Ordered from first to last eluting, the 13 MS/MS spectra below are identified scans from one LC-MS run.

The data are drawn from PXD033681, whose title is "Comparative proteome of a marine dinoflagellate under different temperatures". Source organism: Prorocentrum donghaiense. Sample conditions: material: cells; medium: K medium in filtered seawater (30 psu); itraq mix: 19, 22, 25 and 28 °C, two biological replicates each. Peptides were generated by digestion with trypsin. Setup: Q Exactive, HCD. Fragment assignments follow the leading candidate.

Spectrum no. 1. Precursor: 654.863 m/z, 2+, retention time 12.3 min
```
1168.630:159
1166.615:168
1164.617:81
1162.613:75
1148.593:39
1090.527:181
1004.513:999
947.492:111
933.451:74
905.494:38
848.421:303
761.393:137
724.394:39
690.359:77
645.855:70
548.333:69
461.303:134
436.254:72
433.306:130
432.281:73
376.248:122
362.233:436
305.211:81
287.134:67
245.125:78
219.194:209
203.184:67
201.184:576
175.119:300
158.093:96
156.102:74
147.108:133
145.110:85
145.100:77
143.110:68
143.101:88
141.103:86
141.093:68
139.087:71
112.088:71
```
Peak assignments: {"175.119": "y1 +R", "690.359": "y8", "761.393": "y9 +A", "848.421": "y10 +S", "947.492": "y11 +V", "362.233": "b1 +[+304.2054]-G", "461.303": "b2 +V", "548.333": "b3 +S", "905.494": "b8", "158.093": "y1-NH3", "245.125": "y2-NH3", "433.306": "a2", "645.855": "prec-H2O 2+", "287.134": "internal ASAG", "112.088": "R-NH3 immonium", "305.211": "intact tag"}
Sequence: [+304.2054]-GVSAASAGAASR [secure, 99%]
Modified residues: an iTRAQ 8-plex tag on the N-terminus
Theoretical neutral mass: 1307.7100 Da

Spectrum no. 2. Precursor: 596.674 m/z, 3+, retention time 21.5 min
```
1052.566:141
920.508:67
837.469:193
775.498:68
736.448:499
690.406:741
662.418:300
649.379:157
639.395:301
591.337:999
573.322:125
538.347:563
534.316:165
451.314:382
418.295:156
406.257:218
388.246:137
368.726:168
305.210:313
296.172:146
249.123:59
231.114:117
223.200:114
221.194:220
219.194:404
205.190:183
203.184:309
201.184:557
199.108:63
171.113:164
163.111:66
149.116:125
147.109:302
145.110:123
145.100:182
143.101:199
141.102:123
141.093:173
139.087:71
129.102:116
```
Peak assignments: {"451.314": "y1 +K[+304.2054]", "538.347": "y2 +S", "639.395": "y3 +T", "736.448": "y4 +P", "368.726": "y4 2+", "406.257": "b1 +[+304.2054]-T", "534.316": "b2 +Q", "591.337": "b3 +G", "690.406": "b4 +V", "837.469": "b5 +F", "1052.566": "b7 +TN", "573.322": "b3-H2O", "920.508": "b6-H2O", "171.113": "internal PT-CO", "199.108": "internal PT", "231.114": "internal FT-H2O", "249.123": "internal FT", "305.210": "intact tag"}
Sequence: [+304.2054]-TQGVFTNPTSK[+304.2054] [secure, 99%]
Modified residues: an iTRAQ 8-plex tag on the N-terminus and an iTRAQ 8-plex tag on K11
Theoretical neutral mass: 1787.0039 Da

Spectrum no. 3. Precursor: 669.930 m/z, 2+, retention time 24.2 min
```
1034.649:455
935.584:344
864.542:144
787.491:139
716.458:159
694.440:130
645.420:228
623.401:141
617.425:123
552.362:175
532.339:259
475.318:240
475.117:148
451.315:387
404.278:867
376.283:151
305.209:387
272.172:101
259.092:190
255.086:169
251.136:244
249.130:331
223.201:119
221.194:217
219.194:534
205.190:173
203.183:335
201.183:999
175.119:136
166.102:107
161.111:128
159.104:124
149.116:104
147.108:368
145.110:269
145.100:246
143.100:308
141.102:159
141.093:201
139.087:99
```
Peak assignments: {"451.315": "y1 +K[+304.2054]", "552.362": "y2 +T", "623.401": "y3 +A", "694.440": "y4 +A", "864.542": "y6 +GL", "935.584": "y7 +A", "404.278": "b1 +[+304.2054]-V", "475.318": "b2 +A", "532.339": "b3 +G", "645.420": "b4 +L", "716.458": "b5 +A", "787.491": "b6 +A", "376.283": "a1", "617.425": "a4", "305.209": "intact tag"}
Sequence: [+304.2054]-VAGLAATK[+304.2054] [secure, 99%]
Modified residues: an iTRAQ 8-plex tag on the N-terminus and an iTRAQ 8-plex tag on K8
Theoretical neutral mass: 1337.8492 Da

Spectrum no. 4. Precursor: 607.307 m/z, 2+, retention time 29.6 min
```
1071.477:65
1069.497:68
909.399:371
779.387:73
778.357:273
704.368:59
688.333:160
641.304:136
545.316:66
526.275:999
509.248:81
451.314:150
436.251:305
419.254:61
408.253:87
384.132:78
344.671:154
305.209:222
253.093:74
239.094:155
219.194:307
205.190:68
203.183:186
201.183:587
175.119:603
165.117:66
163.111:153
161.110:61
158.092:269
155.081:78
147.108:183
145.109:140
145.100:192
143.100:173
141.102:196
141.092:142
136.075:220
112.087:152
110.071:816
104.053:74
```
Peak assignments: {"175.119": "y1 +R", "526.275": "y4 +FGF", "641.304": "y5 +D", "778.357": "y6 +H", "436.251": "b1 +[+304.2054]-M", "688.333": "b3 +HD", "158.092": "y1-NH3", "509.248": "y4-NH3", "408.253": "a1", "545.316": "a2", "253.093": "internal HD", "104.053": "M immonium", "110.071": "H immonium", "112.087": "R-NH3 immonium", "305.209": "intact tag"}
Sequence: [+304.2054]-MHDFGFR [probable, 90%]
Modified residues: an iTRAQ 8-plex tag on the N-terminus
Theoretical neutral mass: 1212.6017 Da

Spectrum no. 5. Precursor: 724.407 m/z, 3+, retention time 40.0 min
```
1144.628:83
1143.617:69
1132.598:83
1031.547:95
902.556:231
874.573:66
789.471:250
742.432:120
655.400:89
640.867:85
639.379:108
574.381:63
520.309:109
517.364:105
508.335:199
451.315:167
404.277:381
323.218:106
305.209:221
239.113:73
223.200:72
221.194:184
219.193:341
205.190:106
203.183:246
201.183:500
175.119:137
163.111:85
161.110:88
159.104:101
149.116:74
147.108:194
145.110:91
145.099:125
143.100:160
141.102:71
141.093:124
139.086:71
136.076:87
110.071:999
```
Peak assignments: {"451.315": "y1 +K[+304.2054]", "508.335": "y2 +G", "655.400": "y3 +F", "742.432": "y4 +S", "1031.547": "y7 +GTM", "1132.598": "y8 +T", "404.277": "b1 +[+304.2054]-V", "517.364": "b2 +I", "574.381": "b3 +G", "789.471": "b6 +ASG", "902.556": "b7 +I", "520.309": "b8 2+ +H", "640.867": "b11-H2O 2+", "239.113": "internal HT", "110.071": "H immonium", "305.209": "intact tag"}
Sequence: [+304.2054]-VIGASGIHTGTMSFGK[+304.2054] [secure, 99%]
Modified residues: an iTRAQ 8-plex tag on the N-terminus and an iTRAQ 8-plex tag on K16
Theoretical neutral mass: 2170.2030 Da

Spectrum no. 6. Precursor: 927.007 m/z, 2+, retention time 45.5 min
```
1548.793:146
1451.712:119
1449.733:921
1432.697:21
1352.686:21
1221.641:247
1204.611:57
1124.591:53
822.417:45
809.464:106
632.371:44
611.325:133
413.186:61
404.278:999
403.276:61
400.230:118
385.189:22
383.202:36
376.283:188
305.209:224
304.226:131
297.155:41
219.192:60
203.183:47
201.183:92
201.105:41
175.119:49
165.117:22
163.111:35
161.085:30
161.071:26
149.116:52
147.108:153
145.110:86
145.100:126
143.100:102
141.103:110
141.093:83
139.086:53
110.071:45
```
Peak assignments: {"175.119": "y1 +R", "400.230": "y4 +PAG", "809.464": "y8", "1124.591": "y11 +PAM[+15.9949]", "1221.641": "y12 +P", "611.325": "y12 2+", "1352.686": "y13 +M", "1449.733": "y14 +P", "404.278": "b1 +[+304.2054]-V", "632.371": "b3 +PM", "383.202": "y4-NH3", "1204.611": "y12-NH3", "1432.697": "y14-NH3", "376.283": "a1", "297.155": "internal PQA", "413.186": "internal PPAM[+15.9949]"}
Sequence: [+304.2054]-VPMPPAM[+15.9949]PQALPAGR [secure, 99%]
Modified residues: an iTRAQ 8-plex tag on the N-terminus and oxidation on M7
Theoretical neutral mass: 1852.0006 Da

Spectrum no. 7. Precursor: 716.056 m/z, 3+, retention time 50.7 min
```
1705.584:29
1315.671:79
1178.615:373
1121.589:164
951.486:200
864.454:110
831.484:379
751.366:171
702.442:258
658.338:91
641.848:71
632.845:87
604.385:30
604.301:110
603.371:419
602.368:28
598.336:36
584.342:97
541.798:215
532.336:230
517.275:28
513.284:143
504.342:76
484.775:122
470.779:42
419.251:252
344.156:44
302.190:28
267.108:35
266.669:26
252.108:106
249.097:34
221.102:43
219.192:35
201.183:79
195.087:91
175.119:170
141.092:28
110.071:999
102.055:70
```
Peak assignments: {"175.119": "y1 +R", "517.275": "y5", "604.301": "y6 +S", "751.366": "y7 +F", "864.454": "y8 +L", "951.486": "y9 +S", "1121.589": "y11 +GL", "1178.615": "y12 +G", "1315.671": "y13 +H", "658.338": "y13 2+", "419.251": "b1 +[+304.2054]-N", "532.336": "b2 +L", "603.371": "b3 +A", "702.442": "b4 +V", "831.484": "b5 +E", "484.775": "b6 2+ +H", "513.284": "b7 2+ +G", "541.798": "b8 2+ +G", "598.336": "b9 2+ +L", "641.848": "b10 2+ +S", "344.156": "y3-NH3", "632.845": "b10-H2O 2+", "504.342": "a2", "195.087": "internal HG", "249.097": "internal EH-H2O", "252.108": "internal HGG", "267.108": "internal EH", "102.055": "E immonium", "110.071": "H immonium"}
Sequence: [+304.2054]-NLAVEHGGLSLFSGVGER [secure, 99%]
Modified residues: an iTRAQ 8-plex tag on the N-terminus
Theoretical neutral mass: 2145.1485 Da

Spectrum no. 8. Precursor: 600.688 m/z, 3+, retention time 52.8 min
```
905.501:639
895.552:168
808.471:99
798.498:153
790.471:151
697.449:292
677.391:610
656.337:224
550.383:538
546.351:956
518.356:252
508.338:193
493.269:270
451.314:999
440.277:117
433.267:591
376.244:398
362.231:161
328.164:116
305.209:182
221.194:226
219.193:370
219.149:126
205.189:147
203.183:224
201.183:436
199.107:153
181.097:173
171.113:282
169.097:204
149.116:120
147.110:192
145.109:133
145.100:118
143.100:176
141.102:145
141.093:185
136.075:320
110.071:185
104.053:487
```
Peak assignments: {"451.314": "y1 +K[+304.2054]", "550.383": "y2 +V", "697.449": "y3 +F", "798.498": "y4 +T", "895.552": "y5 +P", "376.244": "b1 +[+304.2054]-A", "433.267": "b2 +G", "546.351": "b3 +I", "677.391": "b4 +M", "790.471": "b5 +L", "905.501": "b6 +D", "518.356": "a3", "171.113": "internal GI", "181.097": "internal PT-H2O", "199.107": "internal PT", "104.053": "M immonium", "305.209": "intact tag"}
Sequence: [+304.2054]-AGIMLDPTFVK[+304.2054] [secure, 99%]
Modified residues: an iTRAQ 8-plex tag on the N-terminus and an iTRAQ 8-plex tag on K11
Theoretical neutral mass: 1799.0477 Da

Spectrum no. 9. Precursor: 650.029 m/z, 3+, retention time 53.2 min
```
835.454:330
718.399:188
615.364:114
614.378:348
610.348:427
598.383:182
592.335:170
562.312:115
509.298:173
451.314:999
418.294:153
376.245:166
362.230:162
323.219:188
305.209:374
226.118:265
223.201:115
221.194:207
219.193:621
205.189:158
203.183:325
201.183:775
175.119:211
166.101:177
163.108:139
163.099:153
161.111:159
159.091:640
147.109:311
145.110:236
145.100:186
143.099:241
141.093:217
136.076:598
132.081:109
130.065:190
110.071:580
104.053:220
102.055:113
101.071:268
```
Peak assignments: {"451.314": "y1 +K[+304.2054]", "614.378": "y2 +Y", "362.230": "b1 +[+304.2054]-G", "509.298": "b2 +F", "610.348": "b3 +T", "835.454": "b5 +PQ", "592.335": "b3-H2O", "101.071": "Q immonium", "102.055": "E immonium", "136.076": "Y immonium", "159.091": "W immonium", "305.209": "intact tag"}
Sequence: [+304.2054]-GFTPQLAEWYK[+304.2054] [secure, 99%]
Modified residues: an iTRAQ 8-plex tag on the N-terminus and an iTRAQ 8-plex tag on K11
Theoretical neutral mass: 1947.0716 Da

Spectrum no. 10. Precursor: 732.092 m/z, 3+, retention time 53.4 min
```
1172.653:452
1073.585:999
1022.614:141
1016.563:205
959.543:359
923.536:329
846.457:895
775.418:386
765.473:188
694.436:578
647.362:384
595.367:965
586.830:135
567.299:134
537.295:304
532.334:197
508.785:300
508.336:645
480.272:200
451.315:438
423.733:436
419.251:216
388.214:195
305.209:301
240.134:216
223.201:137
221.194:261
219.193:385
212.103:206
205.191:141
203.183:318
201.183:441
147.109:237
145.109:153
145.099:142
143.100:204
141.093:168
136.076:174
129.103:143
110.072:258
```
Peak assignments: {"451.315": "y1 +K[+304.2054]", "508.336": "y2 +G", "595.367": "y3 +S", "694.436": "y4 +V", "765.473": "y5 +A", "923.536": "y7 +GT", "1022.614": "y8 +V", "419.251": "b1 +[+304.2054]-N", "532.334": "b2 +L", "647.362": "b3 +D", "775.418": "b4 +Q", "846.457": "b5 +A", "959.543": "b6 +L", "1016.563": "b7 +G", "1073.585": "b8 +G", "1172.653": "b9 +V", "305.209": "intact tag"}
Sequence: [+304.2054]-NLDQALGGVVGTAVSGK[+304.2054] [secure, 99%]
Modified residues: an iTRAQ 8-plex tag on the N-terminus and an iTRAQ 8-plex tag on K17
Theoretical neutral mass: 2193.2579 Da

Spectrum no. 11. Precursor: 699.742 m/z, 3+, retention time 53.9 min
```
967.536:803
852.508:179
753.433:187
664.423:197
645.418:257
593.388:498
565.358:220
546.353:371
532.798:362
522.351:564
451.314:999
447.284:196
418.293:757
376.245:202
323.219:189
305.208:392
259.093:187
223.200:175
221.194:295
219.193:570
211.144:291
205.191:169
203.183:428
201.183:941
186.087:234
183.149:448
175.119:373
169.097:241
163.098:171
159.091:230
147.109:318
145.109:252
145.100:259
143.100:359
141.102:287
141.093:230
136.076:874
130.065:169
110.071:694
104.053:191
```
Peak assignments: {"451.314": "y1 +K[+304.2054]", "522.351": "y2 +A", "593.388": "y3 +A", "664.423": "y4 +A", "418.293": "b1 +[+304.2054]-L", "565.358": "b2 +F", "753.433": "b4 +ST", "852.508": "b5 +V", "967.536": "b6 +D", "305.208": "intact tag"}
Sequence: [+304.2054]-LFSTVDPLAANAAAK[+304.2054] [secure, 99%]
Modified residues: an iTRAQ 8-plex tag on the N-terminus and an iTRAQ 8-plex tag on K15
Theoretical neutral mass: 2096.2091 Da

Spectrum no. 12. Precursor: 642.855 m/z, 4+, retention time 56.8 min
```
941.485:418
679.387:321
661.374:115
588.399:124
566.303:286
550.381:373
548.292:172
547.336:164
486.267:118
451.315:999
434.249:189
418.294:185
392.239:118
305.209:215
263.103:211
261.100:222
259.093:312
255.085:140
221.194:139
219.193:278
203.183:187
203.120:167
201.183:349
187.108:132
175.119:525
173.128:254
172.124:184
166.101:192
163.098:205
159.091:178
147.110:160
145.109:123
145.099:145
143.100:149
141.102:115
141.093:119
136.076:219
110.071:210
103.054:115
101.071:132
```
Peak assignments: {"451.315": "y1 +K[+304.2054]", "550.381": "y2 +V", "392.239": "b1 +[+304.2054]-S", "566.303": "b3 +SS", "679.387": "b4 +I", "941.485": "b6 +FD", "548.292": "b3-H2O", "661.374": "b4-H2O", "305.209": "intact tag"}
Sequence: [+304.2054]-SSSIFDVSAGISLSDTFVK[+304.2054] [probable, 90%]
Modified residues: an iTRAQ 8-plex tag on the N-terminus and an iTRAQ 8-plex tag on K19
Theoretical neutral mass: 2567.3944 Da

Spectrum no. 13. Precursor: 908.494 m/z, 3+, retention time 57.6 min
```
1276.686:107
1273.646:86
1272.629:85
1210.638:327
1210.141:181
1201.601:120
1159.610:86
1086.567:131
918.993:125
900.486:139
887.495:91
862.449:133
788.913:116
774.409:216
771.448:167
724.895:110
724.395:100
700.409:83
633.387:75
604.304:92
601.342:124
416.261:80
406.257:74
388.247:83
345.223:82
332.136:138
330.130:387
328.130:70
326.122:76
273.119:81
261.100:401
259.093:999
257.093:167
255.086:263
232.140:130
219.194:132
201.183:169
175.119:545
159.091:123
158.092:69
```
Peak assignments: {"175.119": "y1 +R", "604.304": "y6", "774.409": "y8 +GL", "887.495": "y9 +I", "1276.686": "y12 +EFL", "1159.610": "y21 2+", "406.257": "b1 +[+304.2054]-T", "633.387": "b3 +LN", "724.395": "b10 2+", "788.913": "b11 2+ +E", "862.449": "b12 2+ +F", "918.993": "b13 2+ +L", "158.092": "y1-NH3", "273.119": "y2-NH3", "724.895": "b10 2+ 13C"}
Sequence: [+304.2054]-TLNVARPEFDEFLIGLGGSLDR [probable, 90%]
Modified residues: an iTRAQ 8-plex tag on the N-terminus
Theoretical neutral mass: 2722.4597 Da